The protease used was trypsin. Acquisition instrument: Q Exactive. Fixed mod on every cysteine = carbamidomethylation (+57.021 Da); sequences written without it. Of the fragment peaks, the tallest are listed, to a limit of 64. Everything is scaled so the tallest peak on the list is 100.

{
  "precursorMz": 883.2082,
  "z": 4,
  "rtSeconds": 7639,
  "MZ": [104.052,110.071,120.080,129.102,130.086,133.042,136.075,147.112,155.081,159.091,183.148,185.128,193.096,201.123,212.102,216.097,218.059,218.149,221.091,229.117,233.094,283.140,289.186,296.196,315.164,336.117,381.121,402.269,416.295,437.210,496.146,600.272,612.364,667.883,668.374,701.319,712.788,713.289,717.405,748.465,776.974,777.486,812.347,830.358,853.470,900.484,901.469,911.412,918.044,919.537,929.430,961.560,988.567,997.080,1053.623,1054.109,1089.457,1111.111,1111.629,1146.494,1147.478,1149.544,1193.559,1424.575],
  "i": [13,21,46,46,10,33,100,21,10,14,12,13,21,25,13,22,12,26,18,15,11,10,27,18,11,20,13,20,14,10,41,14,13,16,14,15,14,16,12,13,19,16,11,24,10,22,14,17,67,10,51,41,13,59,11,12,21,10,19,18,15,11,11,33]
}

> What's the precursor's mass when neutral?
The expression (m/z − 1.00728) × 4 evaluates to 3528.804 Da.

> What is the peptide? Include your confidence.
EGLHYTEVCGYDIASPNAGPLFRVPITAVIAAK (prob. 99%)

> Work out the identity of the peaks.
136.075  immonium Y
918.044  y18++
997.080  y20++
929.430  b8
120.080  immonium F
129.102  y1-H2O
496.146  internal CGYD
961.560  y19++
133.042  immonium C(cam)
1424.575  b12
289.186  y3
218.149  y2
201.123  y2-NH3
830.358  b7
147.112  y1
193.096  internal GY-CO
1089.457  b9
110.071  immonium H
336.117  internal GYD
402.269  y4
776.974  y15++
1146.494  b10
221.091  internal GY
911.412  b8-H2O
713.289  b12++ isotope
701.319  b6
229.117  internal EV
712.788  b12++
600.272  b5
212.102  internal PN
612.364  y18+++
748.465  y14++
381.121  internal CGY
988.567  y20-NH3++
185.128  internal IA
218.059  internal CG
812.347  b7-H2O
1053.623  y21++
283.140  internal PNA
437.210  b4
130.086  y1-NH3
155.081  internal GP

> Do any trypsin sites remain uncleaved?
1 found, after R23.

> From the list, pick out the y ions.
y1, y2, y3, y4, y14, y15, y18, y19, y20 and y21.

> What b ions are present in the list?
b4, b5, b6, b7, b8, b9, b10 and b12.

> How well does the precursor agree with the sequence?
The calculated m/z equals 883.2092; accordingly, the error equals -1.1 ppm.